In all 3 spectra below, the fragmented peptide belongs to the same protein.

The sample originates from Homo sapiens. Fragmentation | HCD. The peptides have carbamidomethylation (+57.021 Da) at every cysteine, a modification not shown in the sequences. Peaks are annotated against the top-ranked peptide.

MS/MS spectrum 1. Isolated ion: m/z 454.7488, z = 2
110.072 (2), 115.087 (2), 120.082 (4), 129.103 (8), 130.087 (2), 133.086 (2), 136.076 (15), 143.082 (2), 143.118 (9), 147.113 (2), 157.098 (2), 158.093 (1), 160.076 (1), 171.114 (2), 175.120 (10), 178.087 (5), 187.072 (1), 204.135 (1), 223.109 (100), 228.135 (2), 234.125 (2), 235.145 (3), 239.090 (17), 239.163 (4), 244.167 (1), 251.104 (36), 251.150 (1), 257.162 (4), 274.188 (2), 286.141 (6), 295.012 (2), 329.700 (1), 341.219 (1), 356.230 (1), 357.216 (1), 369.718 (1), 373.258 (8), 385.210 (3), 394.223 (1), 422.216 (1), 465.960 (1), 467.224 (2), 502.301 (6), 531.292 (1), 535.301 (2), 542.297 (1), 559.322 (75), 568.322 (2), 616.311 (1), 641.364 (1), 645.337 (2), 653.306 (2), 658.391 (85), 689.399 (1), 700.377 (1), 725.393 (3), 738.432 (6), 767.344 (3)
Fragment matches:
a2 223.11
y6 658.39
y5 559.32
b2 251.10
immonium Y 136.08
y1 175.12
internal VG-28 129.10
y3 373.26
y4 502.30
internal VGE 286.14
y2-17 257.16
internal VGEV 385.21
y2 274.19
internal VG 157.10
y3-17 356.23
y6-17 641.36
internal GE 187.07
y1-17 158.09
y5-17 542.30
y6^2+ 329.70
Peptide call: SYVGEVVR (prob. 0.99)

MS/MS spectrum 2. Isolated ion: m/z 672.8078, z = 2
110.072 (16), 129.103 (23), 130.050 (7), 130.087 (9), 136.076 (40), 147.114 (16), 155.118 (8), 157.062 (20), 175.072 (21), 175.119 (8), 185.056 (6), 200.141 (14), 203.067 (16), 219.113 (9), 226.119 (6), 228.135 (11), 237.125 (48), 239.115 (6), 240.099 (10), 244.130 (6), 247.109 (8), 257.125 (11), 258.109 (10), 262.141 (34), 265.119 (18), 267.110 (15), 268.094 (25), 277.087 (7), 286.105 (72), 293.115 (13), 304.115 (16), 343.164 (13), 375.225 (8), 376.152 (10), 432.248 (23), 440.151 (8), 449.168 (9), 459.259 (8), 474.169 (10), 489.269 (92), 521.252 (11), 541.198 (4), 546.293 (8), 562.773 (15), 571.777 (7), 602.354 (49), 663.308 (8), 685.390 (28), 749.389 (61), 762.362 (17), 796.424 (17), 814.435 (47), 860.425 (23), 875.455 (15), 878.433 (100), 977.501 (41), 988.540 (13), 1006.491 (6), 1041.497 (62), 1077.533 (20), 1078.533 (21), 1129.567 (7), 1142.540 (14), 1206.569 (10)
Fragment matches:
y8 878.43
y5 489.27
b3-18 286.11
y9 1041.50
y7 749.39
y6 602.35
internal TY-28 237.13
y8-64 814.44
y9-64 977.50
immonium Y 136.08
y2 262.14
y7-64 685.39
y1-18 129.10
y4 432.25
y8-18 860.43
a2 175.07
internal TY 265.12
b2 203.07
y1 147.11
b3 304.12
y10-18^2+ 562.77
y10 1142.54
internal GGLD 343.16
internal YE 293.12
internal IGG 228.14
y9^2+ 521.25
b4-18 449.17
y1-17 130.09
internal YEM(ox) 440.15
internal TY-18 247.11
y3 375.23
y10^2+ 571.78
internal EM(ox) 277.09
y2-18 244.13
b2-18 185.06
internal TYEM(ox) 541.20
Peptide call: DSTYEM(ox)IGGLDK (prob. 0.99)

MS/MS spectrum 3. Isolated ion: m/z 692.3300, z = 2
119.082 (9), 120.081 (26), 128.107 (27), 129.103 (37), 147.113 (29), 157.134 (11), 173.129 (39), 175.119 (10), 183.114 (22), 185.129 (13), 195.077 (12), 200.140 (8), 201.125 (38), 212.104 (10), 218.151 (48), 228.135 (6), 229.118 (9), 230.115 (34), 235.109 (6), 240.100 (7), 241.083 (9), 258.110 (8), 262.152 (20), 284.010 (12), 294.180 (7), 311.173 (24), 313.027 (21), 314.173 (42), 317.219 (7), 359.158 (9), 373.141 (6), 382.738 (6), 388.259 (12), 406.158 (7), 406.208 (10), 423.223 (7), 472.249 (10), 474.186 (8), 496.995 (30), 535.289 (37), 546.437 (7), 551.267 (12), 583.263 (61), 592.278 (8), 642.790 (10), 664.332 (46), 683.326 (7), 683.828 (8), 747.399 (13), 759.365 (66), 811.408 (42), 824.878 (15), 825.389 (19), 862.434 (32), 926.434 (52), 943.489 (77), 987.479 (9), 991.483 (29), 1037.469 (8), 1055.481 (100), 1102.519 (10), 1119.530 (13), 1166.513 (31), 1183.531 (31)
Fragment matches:
y9 1055.48
y10-18^2+ 583.26
y8 926.43
y2 218.15
y6 664.33
y7 811.41
a2 173.13
b2 201.13
y5 535.29
y1-18 129.10
internal TQ 230.12
y8-64 862.43
y10 1183.53
b10 1166.51
y1 147.11
y9-64 991.48
immonium F 120.08
b3-18 311.17
b2-18 183.11
y4 388.26
internal TQ-18 212.10
y7^2+ 406.21
y11^2+ 642.79
internal TQE 359.16
y10^2+ 592.28
y9-18 1037.47
parent-17^2+ 683.83
internal QE 258.11
y2-18 200.14
internal TQED 474.19
internal QE-18 240.10
y3 317.22
parent-18^2+ 683.33
Peptide call: VTQEDFEM(ox)AVAK (prob. 0.99)

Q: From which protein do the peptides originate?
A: 26S proteasome regulatory subunit 8 (PSMC5, P62195).

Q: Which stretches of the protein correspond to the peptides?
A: SYVGEVVR (71-78), DSTYEMIGGLDK (145-156), VTQEDFEMAVAK (378-389).

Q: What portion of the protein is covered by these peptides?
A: Residue count: 32 covered of 406 total (8%).